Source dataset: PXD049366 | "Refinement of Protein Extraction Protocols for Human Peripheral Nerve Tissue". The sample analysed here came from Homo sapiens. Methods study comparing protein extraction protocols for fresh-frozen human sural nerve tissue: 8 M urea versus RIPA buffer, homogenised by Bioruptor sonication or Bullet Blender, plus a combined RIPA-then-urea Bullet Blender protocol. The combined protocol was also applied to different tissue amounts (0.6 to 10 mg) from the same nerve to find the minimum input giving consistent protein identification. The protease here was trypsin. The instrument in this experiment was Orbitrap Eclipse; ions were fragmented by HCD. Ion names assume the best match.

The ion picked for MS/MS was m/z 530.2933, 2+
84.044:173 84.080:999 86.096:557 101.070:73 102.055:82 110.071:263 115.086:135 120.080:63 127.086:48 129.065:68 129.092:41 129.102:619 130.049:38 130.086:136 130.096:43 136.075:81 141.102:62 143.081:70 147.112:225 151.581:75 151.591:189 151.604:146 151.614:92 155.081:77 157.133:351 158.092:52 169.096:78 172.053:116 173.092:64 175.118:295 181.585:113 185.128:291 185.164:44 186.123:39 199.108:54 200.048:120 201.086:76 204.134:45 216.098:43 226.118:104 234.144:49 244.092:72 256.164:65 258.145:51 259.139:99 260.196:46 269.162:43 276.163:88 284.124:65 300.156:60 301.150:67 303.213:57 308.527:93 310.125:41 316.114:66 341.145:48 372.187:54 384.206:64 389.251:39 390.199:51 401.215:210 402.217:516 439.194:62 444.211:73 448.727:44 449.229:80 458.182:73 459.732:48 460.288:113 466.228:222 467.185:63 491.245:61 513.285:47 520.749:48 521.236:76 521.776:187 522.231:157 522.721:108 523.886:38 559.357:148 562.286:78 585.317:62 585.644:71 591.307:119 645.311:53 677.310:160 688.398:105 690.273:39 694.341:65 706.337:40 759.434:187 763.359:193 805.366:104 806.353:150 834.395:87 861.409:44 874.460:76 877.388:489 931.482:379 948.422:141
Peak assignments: 175.12: y1 +R | 276.16: y2 +T | 389.25: y3 +I | 460.29: y4 +A | 559.36: y5 +V | 688.40: y6 +E | 759.43: y7 +A | 874.46: y8 +D | 931.48: y9 +G | 186.12: b2 +KG | 301.15: b3 +D | 372.19: b4 +A | 158.09: y1-NH3 | 259.14: y2-NH3 | 169.10: b2-NH3 | 284.12: b3-NH3 | 521.78: precursor-NH3^2+ | 244.09: internal GDA | 300.16: internal AEV | 316.11: internal DAE | 84.04: imm E-H2O | 84.08: imm K-NH3 | 86.10: imm L/I | 102.06: imm E
Match: KGDAEVAITR
Probability: 99%
PTMs: none; Theoretical neutral mass: 1058.5720 Da; Precursor mass error: +0.0 ppm; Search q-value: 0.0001; Protein: ABC-type organic anion transporter ABCA8 (ABCA8, O94911); Protein positions: 1391-1400; Precursor neutral mass: 1058.572 Da
Probably mixed in: LAAEDATNEK [z=2] - 147.11: y1 | 185.13: b2 | 256.16: b3 | 390.20: y3 | 491.25: y4 | 562.29: y5 | 677.31: y6 | 806.35: y7 | 877.39: y8 | 948.42: y9